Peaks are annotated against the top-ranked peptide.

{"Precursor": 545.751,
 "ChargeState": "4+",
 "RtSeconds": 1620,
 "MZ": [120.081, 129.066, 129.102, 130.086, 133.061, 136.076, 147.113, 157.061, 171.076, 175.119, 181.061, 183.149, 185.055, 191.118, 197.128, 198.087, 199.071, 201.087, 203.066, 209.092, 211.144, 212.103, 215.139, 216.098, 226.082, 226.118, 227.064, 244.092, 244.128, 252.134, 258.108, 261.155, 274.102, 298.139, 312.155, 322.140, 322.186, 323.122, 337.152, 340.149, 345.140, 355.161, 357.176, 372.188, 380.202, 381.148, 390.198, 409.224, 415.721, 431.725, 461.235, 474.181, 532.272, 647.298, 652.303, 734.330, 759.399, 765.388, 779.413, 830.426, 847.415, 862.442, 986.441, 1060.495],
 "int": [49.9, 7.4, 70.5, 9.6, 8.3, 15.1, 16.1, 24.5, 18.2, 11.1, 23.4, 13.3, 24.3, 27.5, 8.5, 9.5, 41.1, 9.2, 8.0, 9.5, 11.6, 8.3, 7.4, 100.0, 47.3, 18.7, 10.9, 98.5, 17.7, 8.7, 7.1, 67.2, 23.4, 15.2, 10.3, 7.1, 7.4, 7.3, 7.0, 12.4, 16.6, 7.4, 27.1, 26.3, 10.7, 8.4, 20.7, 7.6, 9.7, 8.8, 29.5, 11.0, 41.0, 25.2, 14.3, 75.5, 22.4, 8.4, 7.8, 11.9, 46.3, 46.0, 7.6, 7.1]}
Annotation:
216.098,b6+++
129.102,y1-H2O
147.113,y1
136.076,imm. Y
130.086,y1-NH3
381.148,b7++
779.413,y6
Best candidate: HGHNEADEPNATQPLMYQK, 0.60; else something unlisted, 0.40
Precursor neutral mass: 2178.975 Da

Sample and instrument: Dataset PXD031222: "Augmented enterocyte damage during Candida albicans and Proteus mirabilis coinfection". The study covers Candida albicans and Proteus mirabilis HI4320. Experimental condition: strain: HI4320; medium: KBM cell culture medium; treatment: none (unconditioned medium); time: 5 h. Digestion was done with trypsin. For these measurements the instrument was Q Exactive HF.